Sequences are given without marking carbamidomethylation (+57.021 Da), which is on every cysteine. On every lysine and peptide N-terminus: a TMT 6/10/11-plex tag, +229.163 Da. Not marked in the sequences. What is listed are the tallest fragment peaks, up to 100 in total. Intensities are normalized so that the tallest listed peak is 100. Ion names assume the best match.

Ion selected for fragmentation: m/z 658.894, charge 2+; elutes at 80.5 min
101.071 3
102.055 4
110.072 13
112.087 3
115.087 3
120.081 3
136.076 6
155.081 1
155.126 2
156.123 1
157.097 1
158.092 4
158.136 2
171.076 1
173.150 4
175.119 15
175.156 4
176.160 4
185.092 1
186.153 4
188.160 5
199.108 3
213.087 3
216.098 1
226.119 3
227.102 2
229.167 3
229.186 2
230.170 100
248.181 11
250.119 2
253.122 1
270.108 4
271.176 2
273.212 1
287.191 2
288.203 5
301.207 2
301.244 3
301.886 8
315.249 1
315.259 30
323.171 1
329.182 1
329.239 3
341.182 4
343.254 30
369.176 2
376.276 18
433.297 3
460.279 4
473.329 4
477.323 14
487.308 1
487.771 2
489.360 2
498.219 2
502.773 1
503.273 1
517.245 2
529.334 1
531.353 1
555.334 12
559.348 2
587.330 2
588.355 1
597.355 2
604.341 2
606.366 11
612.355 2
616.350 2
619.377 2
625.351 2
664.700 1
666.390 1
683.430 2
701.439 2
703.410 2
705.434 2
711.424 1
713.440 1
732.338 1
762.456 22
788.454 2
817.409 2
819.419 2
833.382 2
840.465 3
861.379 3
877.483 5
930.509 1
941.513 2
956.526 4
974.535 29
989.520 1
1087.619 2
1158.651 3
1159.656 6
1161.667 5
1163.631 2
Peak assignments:
y1 +K 376.28
y2 +T 477.32
y3 +E 606.37
y4 +V 705.43
y5 +G 762.46
y6 +D 877.48
y7 +P 974.54
y7²⁺ 487.77
b1 +L 343.25
b3 +PD 555.33
b4 +G 612.36
b5 +V 711.42
b6 +E 840.47
b7 +T 941.51
y3-H2O 588.36
y7-H2O 956.53
a1 315.26
a5 683.43
int(PDG) 270.11
int(PDGV) 369.18
int(PDGVE) 498.22
immonium E 102.06
tag ion 230.17
ID: LPDGVETK
Conf.: confident
Modifications: only the fixed ones; Chemical formula: C53[13C]8H103N11[15N]2O18; Monoisotopic mass: 1315.7753 Da; Share of listed intensity explained: 58%; Bonds covered: 7 of 7; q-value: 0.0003; Protein: Heat shock protein beta-3 (Hspb3, Q9QZ57)

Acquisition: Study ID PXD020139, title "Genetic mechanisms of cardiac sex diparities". Material from Mus musculus was analysed. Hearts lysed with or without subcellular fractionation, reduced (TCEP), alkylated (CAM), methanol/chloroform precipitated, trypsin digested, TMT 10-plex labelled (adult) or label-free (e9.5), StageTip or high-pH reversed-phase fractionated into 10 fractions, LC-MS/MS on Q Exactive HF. Sample conditions: material: heart; mixed conditions: sexes and strains or genotypes in one TMT set; fraction: 3. Proteolytic enzyme: trypsin. The instrument in this experiment was Q Exactive HF; ions were fragmented by HCD.